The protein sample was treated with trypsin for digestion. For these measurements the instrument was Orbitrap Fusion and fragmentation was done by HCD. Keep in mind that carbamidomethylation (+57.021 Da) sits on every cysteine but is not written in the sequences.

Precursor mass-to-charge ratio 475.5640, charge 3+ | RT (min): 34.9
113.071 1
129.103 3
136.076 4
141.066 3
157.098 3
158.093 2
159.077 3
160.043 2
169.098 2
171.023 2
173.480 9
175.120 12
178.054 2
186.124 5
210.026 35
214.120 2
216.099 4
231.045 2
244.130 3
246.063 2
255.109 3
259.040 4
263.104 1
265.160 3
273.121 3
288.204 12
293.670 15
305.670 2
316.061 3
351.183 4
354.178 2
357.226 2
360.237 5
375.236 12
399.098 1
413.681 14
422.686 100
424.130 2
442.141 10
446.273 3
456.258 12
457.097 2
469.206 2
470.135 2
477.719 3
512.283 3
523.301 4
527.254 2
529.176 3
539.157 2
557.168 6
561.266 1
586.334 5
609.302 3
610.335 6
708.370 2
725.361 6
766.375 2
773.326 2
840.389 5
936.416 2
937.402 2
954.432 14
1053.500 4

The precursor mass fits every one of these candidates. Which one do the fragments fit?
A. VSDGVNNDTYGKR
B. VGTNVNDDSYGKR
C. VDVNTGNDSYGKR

Chosen: B (VGTNVNDDSYGKR). How many b and y ions match? 3 for A, 12 for B and 6 for C.

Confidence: 99%
Annotated peaks: 129.103 a2, 136.076 Y immonium, 157.098 b2, 158.093 y1-NH3, 175.120 y1, 255.109 internal-GTN-H2O, 273.121 internal-GTN, 305.670 y5 2+, 354.178 b4-H2O, 360.237 y3, 469.206 y8-NH3 2+, 477.719 y8 2+, 523.301 y4, 527.254 y9 2+, 610.335 y5, 725.361 y6, 840.389 y7, 936.416 y8-H2O, 937.402 y8-NH3, 954.432 y8, 1053.500 y9